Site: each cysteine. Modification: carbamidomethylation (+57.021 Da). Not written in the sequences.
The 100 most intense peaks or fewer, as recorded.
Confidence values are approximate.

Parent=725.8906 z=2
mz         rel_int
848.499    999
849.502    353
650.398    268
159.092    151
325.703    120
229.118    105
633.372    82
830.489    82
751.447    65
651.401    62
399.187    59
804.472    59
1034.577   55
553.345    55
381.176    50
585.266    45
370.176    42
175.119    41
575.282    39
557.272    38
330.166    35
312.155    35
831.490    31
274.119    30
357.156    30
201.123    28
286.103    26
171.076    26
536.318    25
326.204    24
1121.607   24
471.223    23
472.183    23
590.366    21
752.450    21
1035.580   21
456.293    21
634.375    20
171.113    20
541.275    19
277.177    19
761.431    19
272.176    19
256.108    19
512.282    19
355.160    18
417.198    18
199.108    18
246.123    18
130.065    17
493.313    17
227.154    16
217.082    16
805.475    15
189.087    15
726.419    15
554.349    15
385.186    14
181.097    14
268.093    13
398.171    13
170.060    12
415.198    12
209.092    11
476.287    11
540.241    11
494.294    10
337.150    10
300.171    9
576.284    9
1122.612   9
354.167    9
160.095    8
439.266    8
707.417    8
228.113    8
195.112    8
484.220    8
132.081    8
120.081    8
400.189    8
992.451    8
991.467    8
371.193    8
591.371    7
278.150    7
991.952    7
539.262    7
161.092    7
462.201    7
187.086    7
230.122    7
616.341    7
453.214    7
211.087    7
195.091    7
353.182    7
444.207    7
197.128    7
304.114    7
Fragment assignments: 175.119 [y1] | 456.293 [y4] | 553.345 [y5] | 650.398 [y6] | 325.703 [y6(2+)] | 751.447 [y7] | 848.499 [y8] | 1034.577 [y9] | 1121.607 [y10] | 229.118 [b2] | 330.166 [b3] | 417.198 [b4] | 439.266 [y4-17] | 536.318 [y5-17] | 633.372 [y6-17] | 830.489 [y8-18] | 312.155 [b3-18] | 399.187 [b4-18] | 585.266 [b5-18] | 201.123 [a2] | 161.092 [int. TS-28] | 171.076 [int. TS-18] | 171.113 [int. PT-28] | 181.097 [int. PT-18] | 189.087 [int. TS] | 195.112 [int. PP] | 199.108 [int. PT] | 217.082 [int. DT] | 246.123 [int. SW-28] | 256.108 [int. SW-18] | 274.119 [int. SW] | 286.103 [int. DTS-18] | 304.114 [int. DTS] | 385.186 [int. WPT] | 476.287 [int. PPPAL] | 159.092 [W immonium] | 160.095 [W immonium+i] | 230.122 [b2+i] | 326.204 [y6(2+)+i] | 400.189 [b4-18+i] | 554.349 [y5+i] | 634.375 [y6-17+i] | 651.401 [y6+i] | 752.450 [y7+i] | 831.490 [y8-18+i] | 849.502 [y8+i] | 1035.580 [y9+i] | 1122.612 [y10+i]
Leading candidate: LDTSWPTPPPALR
Est. probability: 0.99
Monoisotopic mass: 1449.7616 Da
Precursor mass error: +3.5 ppm
Taxon: Homo sapiens
Order not shown by the fragments: L1-D2, P10-L12

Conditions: Source species: Homo sapiens. Experimental condition: clinical group: histologically normal; time: adult; material: lung; extract: basic reversed-phase peptide fractionation; method: basic reversed-phase fractionation, LTQ Orbitrap Velos; fraction: 15. Fragmentation technique: HCD.